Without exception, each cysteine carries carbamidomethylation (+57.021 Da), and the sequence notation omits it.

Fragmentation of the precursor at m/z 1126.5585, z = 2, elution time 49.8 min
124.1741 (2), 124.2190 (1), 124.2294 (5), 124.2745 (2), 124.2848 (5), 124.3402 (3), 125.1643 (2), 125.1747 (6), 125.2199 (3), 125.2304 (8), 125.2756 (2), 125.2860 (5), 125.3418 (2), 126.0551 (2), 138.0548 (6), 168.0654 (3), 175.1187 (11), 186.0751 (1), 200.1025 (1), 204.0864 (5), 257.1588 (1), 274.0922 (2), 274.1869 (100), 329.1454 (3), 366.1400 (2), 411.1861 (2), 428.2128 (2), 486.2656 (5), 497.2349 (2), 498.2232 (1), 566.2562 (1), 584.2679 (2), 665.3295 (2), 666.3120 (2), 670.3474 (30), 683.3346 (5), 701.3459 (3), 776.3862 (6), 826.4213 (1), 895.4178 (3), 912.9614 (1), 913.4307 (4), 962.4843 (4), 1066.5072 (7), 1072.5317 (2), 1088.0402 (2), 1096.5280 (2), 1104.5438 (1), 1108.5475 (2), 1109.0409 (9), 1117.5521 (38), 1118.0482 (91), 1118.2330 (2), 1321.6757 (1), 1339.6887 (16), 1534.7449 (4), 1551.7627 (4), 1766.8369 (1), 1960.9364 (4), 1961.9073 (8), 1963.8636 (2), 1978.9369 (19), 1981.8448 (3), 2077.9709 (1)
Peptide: QAEVSSVPDHLTSCVRPDVR
Posterior probability: 90%
Molecular formula: C93H154N30O33S
Theoretical neutral mass: 2251.1015 Da
Precursor mass error: +0.4 ppm
Intensity explained: 78%
Fragment ions: {"175.1187": "y1", "200.1025": "b2", "257.1588": "y2-NH3", "274.1869": "y2", "329.1454": "b3", "411.1861": "b4-NH3", "428.2128": "b4", "486.2656": "y4", "497.2349": "b5-H2O", "498.2232": "b5-NH3", "584.2679": "b6-H2O", "670.3474": "y11++", "683.3346": "b7-H2O", "701.3459": "b7", "776.3862": "y13++", "895.4178": "b9-H2O", "912.9614": "y16++", "913.4307": "b9", "962.4843": "y17++", "1117.5521": "p-H2O++", "1118.0482": "p-NH3++", "1321.6757": "y11-H2O", "1339.6887": "y11", "1534.7449": "y13-NH3", "1551.7627": "y13", "1766.8369": "b16", "1961.9073": "b18-NH3", "1978.9369": "b18"}

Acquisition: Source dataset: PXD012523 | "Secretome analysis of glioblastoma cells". Sample species: Homo sapiens. Conditioned medium filtered and concentrated (10 kDa), ethanol-precipitated, trypsin in-solution digest, SPE desalting; 1 µg peptide on nano-RSLC C18 50 cm, 180 min gradient, Q Exactive Plus, DDA top15 HCD. Experimental condition: strain: LN308 glioblastoma cell line; material: conditioned medium (secretome); medium: serum-free DMEM; extract: ethanol-precipitated proteins, tryptic digest. Peptides were produced with trypsin as the protease. MS2 fragmentation method: HCD.